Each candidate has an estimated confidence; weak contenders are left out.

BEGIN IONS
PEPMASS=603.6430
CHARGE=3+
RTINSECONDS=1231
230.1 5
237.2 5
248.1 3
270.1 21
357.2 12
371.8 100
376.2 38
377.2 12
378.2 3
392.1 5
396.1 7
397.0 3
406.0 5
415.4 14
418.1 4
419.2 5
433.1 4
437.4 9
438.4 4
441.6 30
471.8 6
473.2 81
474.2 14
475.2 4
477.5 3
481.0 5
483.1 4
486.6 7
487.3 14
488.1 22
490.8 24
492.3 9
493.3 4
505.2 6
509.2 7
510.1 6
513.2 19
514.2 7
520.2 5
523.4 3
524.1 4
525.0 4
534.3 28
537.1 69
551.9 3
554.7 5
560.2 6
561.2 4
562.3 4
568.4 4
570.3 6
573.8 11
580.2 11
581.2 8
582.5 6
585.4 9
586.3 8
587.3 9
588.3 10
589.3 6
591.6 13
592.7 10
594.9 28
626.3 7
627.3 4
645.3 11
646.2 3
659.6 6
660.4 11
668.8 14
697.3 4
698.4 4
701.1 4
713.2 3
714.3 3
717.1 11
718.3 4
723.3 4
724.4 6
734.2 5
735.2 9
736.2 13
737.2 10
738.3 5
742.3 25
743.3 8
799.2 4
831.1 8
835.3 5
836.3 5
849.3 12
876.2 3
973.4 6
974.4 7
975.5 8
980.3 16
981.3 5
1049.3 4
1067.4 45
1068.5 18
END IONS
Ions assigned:
376.2	y1 +K(+229.16)
473.2	y2 +P
588.3	y3 +D
645.3	y4 +G
742.3	y5 +P
371.8	y5++
415.4	y6++ +S
594.9	y9++ +LDM
492.3	b2 +(+229.16)-FD
734.2	b4 +EL
849.3	b5 +D
980.3	b6 +M
490.8	b6++
1067.4	b7 +S
534.3	b7++
668.8	b10++ +PGD
570.3	y3-H2O
573.8	b8-H2O++
717.1	y11++ or b11++
646.2	y4 iso1
743.3	y5 iso1
981.3	b6 iso1
1068.5	b7 iso1
Call: (+229.16)-FDELDMSPGDPK(+229.16)
Chance of being right: 99%
Mods: a TMT 6/10/11-plex tag on the N-terminus and a TMT 6/10/11-plex tag on K12 | Calculated mass: 1807.9068 Da | Precursor error: +0.2 ppm | Explained intensity: 46% | Bonds covered: 10 of 11 | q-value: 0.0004 | Source protein: TBC1 domain family member 10A (TBC1D10A, Q9BXI6) | Species: Homo sapiens | Neutral mass: 1807.907 Da | Order not shown by the fragments: F1-D2

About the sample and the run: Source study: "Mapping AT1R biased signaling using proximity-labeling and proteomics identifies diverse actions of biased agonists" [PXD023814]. The biological material was derived from Homo sapiens. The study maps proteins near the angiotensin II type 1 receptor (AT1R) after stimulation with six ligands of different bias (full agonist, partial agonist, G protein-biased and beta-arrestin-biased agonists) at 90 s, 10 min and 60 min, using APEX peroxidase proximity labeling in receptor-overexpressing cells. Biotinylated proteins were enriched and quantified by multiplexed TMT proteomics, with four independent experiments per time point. The sample: material: cells (streptavidin-enriched proximity-labeled proteins); genotype: doxycycline-inducible AT1R-APEX overexpression; extract: biotin-streptavidin enrichment; method: TMT multiplexed labeling, Orbitrap. The protein sample was treated with trypsin for digestion. Fragmentation used: CID. Low-resolution MS/MS; allow 0.5 m/z on fragment masses.